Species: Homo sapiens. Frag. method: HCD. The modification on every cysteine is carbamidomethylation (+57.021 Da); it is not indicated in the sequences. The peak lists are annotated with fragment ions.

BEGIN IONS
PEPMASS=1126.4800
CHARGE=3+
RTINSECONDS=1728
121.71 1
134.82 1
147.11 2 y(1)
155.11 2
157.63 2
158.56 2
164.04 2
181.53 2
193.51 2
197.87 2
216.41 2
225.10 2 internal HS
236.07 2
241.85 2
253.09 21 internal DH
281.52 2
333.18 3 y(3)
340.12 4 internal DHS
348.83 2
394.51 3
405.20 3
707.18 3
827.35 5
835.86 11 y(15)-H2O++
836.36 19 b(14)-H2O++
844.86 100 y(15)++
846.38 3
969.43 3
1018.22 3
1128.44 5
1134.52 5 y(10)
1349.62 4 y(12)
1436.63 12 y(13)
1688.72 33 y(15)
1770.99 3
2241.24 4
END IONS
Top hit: (+42.01)-DGQIMFDVEMHTSRDHSSQSEEEVVEGEK
Confidence in the match: tentative, 60%
Observed mass: 3376.418 Da